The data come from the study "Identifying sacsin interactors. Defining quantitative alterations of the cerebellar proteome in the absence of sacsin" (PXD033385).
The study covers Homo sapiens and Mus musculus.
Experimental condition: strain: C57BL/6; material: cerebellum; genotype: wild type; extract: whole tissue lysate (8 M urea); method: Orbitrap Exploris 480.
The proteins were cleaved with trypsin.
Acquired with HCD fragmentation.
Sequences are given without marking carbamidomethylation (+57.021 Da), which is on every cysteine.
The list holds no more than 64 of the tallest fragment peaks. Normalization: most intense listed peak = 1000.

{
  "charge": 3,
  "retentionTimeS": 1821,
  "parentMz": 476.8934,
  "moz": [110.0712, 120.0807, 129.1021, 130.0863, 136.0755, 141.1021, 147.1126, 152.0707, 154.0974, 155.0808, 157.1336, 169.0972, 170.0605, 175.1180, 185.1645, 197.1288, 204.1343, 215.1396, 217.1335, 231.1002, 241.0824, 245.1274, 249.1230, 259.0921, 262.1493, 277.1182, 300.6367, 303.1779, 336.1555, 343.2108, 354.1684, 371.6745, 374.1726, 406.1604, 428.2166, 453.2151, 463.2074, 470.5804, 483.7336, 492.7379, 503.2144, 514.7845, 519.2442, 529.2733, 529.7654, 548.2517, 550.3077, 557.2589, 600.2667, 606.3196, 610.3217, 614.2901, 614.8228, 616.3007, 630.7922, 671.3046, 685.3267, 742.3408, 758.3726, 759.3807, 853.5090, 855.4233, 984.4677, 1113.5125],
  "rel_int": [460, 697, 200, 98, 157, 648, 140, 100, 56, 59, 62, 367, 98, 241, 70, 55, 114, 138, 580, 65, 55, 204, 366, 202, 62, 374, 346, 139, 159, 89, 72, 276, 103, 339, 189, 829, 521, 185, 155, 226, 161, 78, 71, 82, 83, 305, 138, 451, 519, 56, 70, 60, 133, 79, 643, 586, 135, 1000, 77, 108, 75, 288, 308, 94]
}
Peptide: APFEEIAAHCGAR
Confidence: almost certain
Runners-up: -
Calculated mass: 1427.6616 Da
Residues the ladder does not order: G11-A12
Fragment matches:
* 110.0712 = H immonium
* 120.0807 = F immonium
* 141.1021 = a2
* 169.0972 = b2
* 175.1180 = y1
* 217.1335 = int PF-CO
* 241.0824 = int EE-H2O
* 245.1274 = int PF
* 249.1230 = int FE-CO
* 259.0921 = int EE
* 277.1182 = int FE
* 300.6367 = y5^2
* 303.1779 = y3
* 336.1555 = y6^2
* 371.6745 = y7^2
* 374.1726 = int PFE
* 406.1604 = int FEE
* 428.2166 = y8^2
* 453.2151 = y12^3
* 463.2074 = y4
* 483.7336 = b9^2
* 492.7379 = y9^2
* 503.2144 = int PFEE
* 519.2442 = int FEEI
* 548.2517 = y10-H2O^2
* 557.2589 = y10^2
* 600.2667 = y5
* 616.3007 = int PFEEI
* 630.7922 = y11^2
* 671.3046 = y6
* 742.3408 = y7
* 758.3726 = b7
* 855.4233 = y8
* 984.4677 = y9
* 1113.5125 = y10